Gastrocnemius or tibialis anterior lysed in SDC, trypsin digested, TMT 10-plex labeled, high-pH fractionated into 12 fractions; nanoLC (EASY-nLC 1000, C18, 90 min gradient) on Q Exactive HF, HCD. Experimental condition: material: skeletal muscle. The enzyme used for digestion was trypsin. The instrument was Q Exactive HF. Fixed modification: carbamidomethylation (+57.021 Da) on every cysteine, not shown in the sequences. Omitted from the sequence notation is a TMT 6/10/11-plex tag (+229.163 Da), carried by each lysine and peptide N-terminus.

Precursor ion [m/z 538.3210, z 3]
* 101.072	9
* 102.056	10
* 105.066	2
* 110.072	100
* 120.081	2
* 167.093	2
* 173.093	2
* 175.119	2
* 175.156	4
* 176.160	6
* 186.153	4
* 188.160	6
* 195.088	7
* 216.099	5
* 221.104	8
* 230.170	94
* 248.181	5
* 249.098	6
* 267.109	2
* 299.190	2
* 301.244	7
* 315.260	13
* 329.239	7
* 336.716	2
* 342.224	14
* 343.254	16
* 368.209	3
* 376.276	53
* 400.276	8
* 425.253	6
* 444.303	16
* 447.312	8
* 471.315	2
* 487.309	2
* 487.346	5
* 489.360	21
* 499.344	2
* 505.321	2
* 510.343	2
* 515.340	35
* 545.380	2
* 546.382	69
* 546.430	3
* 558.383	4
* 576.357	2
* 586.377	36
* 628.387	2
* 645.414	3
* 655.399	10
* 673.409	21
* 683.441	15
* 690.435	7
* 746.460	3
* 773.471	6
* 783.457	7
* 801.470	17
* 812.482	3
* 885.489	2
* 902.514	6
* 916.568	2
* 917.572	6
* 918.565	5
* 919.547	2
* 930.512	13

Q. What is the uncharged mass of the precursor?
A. In daltons, 1611.941, from (m/z − 1.00728) × 3.

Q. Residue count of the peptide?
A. 11 residues in total.

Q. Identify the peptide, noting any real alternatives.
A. ITAASQEHGLK
Est. probability: 99%
Not ruled out: none in contention

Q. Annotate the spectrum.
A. 101.072 is immonium Q, 102.056 is immonium E, 110.072 is immonium H, 167.093 is HG-28 internal, 173.093 is TA internal, 195.088 is HG internal, 216.099 is SQ internal, 230.170 is cleaved tag, 249.098 is EH-18 internal, 267.109 is EH internal, 315.260 is a1, 342.224 is y4^2, 343.254 is b1, 376.276 is y1, 444.303 is b2, 487.346 is a3, 489.360 is y2, 515.340 is b3, 546.382 is y3, 558.383 is a4, 586.377 is b4, 645.414 is a5, 655.399 is b5-18, 673.409 is b5, 683.441 is y4, 773.471 is a6, 783.457 is b6-18, 801.470 is b6, 812.482 is y5, 902.514 is a7, 930.512 is b7

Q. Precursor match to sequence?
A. Computed m/z 538.3189, giving +3.8 ppm error.

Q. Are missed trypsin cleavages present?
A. Missed cleavages: none.

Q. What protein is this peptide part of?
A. Large ribosomal subunit protein bL20m (Mrpl20, Q9CQL4), residues 72 to 82.